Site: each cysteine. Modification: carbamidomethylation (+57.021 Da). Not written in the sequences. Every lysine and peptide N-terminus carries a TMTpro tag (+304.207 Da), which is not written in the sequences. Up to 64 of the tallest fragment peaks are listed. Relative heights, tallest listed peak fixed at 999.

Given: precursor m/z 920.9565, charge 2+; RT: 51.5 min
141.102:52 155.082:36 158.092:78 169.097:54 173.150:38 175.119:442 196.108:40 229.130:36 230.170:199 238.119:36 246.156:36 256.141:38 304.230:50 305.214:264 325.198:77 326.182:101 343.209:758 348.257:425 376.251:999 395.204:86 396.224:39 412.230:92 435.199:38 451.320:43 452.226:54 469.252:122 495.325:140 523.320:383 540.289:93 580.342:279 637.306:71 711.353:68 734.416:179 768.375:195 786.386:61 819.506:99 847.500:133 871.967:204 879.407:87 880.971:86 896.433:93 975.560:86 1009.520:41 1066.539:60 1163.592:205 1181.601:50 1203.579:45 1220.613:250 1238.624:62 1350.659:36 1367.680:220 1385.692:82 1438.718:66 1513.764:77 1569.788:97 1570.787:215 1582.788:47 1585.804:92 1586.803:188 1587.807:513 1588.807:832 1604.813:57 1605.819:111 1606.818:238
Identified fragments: y1 +R (175.119), y2 +A (246.156), y3 +P (343.209), b1 +A (376.251), b2 +F (523.320), b3 +G (580.342), b5 +PG (734.416), b6 +L (847.500), b7 +Q (975.560), y1-NH3 (158.092), y2-NH3 (229.130), y3-H2O (325.198), y3-NH3 (326.182), y4-H3PO4 (412.230), y5-H3PO4 (469.252), y6-H3PO4 (540.289), y8-H3PO4 (711.353), y9-H3PO4 (768.375), y10-H3PO4 (896.433), y11-H3PO4 (1009.520), y12-H3PO4 (1066.539), y13-H3PO4 (1163.592), y14-H3PO4 (1220.613), y15-H3PO4 (1367.680), a1 (348.257), a2 (495.325), a6 (819.506), prec-H3PO4(2+) (871.967), PA-CO internal (141.102), GP internal (155.082), PA internal (169.097), PGLQ internal (396.224), whole tag (305.214)
Rank 1: AFGPGLQGGNAGS[Phospho]PAR
Match confidence: confident, 99%
Modifications: phosphorylation on S13
Formula: C70[13C]7H123N22[15N]2O26P
Error: +1.7 ppm
Cleavages seen: 9 of 15
Taxon: Mus musculus
Neutral mass: 1839.898 Da
Stretches of unproven order: P4-G5, G8-S13

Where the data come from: Species sampled: Mus musculus. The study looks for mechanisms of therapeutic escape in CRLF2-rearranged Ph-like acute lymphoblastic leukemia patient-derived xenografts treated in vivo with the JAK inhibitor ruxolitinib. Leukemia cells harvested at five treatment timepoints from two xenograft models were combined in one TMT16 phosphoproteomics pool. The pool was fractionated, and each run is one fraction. Sample conditions: run type: fraction series; material: leukemia cells from xenograft; health: CRLF2-rearranged Ph-like B-cell acute lymphoblastic leukemia; treatment: ruxolitinib in vivo; extract: TiO2 phosphopeptide enrichment; mixed channels: ruxolitinib 0, 3, 7, 28, 56 days in two xenograft models; fraction: 16. The peptides result from digestion with trypsin. Spectra were acquired by HCD fragmentation; the instrument was Q Exactive HF.